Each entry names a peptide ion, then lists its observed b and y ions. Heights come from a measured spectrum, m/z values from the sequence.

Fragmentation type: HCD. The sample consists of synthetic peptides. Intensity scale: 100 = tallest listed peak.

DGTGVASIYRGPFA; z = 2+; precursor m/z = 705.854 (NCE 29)
173.056 2 b2
237.123 2 y2
274.103 8 b3
331.125 20 b4
334.176 4 y3
391.198 5 y4
430.193 17 b5
501.230 6 b6
547.299 11 y5
588.262 2 b7
710.362 37 y6
823.446 19 y7
910.478 59 y8
981.515 100 y9
1020.511 7 b10
1077.532 4 b11
1080.584 9 y10
1137.605 12 y11

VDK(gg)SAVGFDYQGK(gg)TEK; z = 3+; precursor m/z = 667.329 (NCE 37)
147.113 25 y1
215.103 9 b2
276.155 8 y2
310.174 2 y4++
377.203 36 y3
457.241 18 b3
484.246 3 y7++
517.251 3 b9++
544.273 4 b4
615.310 24 b5
619.341 23 y4
676.362 100 y5
714.378 19 b6
771.400 14 b7
804.421 26 y6
967.484 31 y7
1033.495 6 b9
1082.511 20 y8
1229.580 4 y9
1286.601 9 y10
1385.670 3 y11

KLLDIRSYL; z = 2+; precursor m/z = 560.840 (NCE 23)
132.102 3 y1
242.186 20 b2
295.165 2 y2
355.270 8 b3
413.761 2 b7++
470.297 30 b4
495.293 23 b8++
496.792 2 y8++
538.298 8 y4
583.381 3 b5
651.382 52 y5
739.482 2 b6
766.409 35 y6
879.493 100 y7
992.578 90 y8

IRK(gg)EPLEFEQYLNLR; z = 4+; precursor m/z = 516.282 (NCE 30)
175.119 11 y1
201.627 1 y3++
258.169 5 y4++
270.192 2 b2
288.203 12 y2
321.190 3 b4++
339.700 3 y5++
369.716 1 b5++
402.246 100 y3
419.559 1 b9+++
426.259 8 b6++
490.780 24 b7++
515.330 80 y4
564.314 36 b8++
628.835 41 b9++
641.373 13 b4
678.393 43 y5
692.865 38 b10++
711.375 1 y11++
738.426 1 b5
774.396 12 b11++
806.452 7 y6
851.510 9 b6
935.495 1 y7
980.552 15 b7
1127.621 3 b8
1256.663 3 b9

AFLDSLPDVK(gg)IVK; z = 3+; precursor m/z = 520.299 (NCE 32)
147.113 17 y1
219.113 33 b2
246.181 9 y2
332.197 5 b3
350.739 2 y5++
359.265 7 y3
447.224 3 b4
456.779 59 y7++
513.321 4 y8++
534.256 5 b5
601.403 19 y4
647.340 4 b6
670.893 2 y11++
700.472 14 y5
815.499 14 y6
912.551 100 y7
1025.635 2 y8
1112.667 5 y9
1227.694 2 y10

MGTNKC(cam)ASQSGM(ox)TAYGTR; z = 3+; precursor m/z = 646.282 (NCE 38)
175.119 28 y1
189.069 24 b2
276.167 7 y2
290.117 12 b3
333.188 49 y3
382.165 3 b7++
404.160 6 b4
425.681 2 b8++
480.216 2 y9++
496.251 96 y4
532.255 9 b5
567.289 91 y5
668.336 100 y6
692.285 10 b6
763.323 13 b7
767.343 3 y14++
815.372 10 y7
850.355 12 b8
872.393 22 y8
959.425 27 y9
978.413 2 b9
1087.484 3 y10
1122.467 3 b11